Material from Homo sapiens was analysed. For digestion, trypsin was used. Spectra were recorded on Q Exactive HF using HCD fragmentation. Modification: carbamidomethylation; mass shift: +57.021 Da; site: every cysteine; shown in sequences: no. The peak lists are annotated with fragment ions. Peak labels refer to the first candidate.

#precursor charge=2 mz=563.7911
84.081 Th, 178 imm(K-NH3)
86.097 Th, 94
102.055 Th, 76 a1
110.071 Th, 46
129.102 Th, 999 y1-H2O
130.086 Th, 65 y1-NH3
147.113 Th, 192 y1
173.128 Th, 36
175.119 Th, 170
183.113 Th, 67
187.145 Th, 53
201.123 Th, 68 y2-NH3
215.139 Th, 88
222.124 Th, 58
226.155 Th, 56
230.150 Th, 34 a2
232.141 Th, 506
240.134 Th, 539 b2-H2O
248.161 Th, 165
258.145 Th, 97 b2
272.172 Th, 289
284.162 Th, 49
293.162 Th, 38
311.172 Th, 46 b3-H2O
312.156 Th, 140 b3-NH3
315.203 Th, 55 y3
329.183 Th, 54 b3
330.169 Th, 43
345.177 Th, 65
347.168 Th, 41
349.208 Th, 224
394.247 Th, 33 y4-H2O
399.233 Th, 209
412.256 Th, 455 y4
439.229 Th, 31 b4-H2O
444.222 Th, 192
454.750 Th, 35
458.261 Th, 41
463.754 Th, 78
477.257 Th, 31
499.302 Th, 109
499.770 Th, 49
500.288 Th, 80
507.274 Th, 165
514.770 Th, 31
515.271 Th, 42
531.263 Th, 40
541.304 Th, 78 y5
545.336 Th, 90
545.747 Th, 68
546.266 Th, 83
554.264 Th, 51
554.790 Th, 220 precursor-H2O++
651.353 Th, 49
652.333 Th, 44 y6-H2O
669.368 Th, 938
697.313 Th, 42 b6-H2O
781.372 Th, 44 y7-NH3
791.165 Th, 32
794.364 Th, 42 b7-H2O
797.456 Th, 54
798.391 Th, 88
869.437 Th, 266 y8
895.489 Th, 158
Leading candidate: EKAQEEPPAK (99%)
Molecular formula: C48H79N13O18 | Theoretical neutral mass: 1125.5666 Da | Precursor error: +0.9 ppm | Bond coverage: 6 of 9 | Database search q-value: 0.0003 | Protein: Apoptotic chromatin condensation inducer in the nucleus (ACIN1, Q9UKV3) | Protein positions: 1200-1209 | Protein's organism: Homo sapiens | Measured neutral mass: 1125.568 Da | Order taken from the database: E1-K2, Q4-E5, P8-A9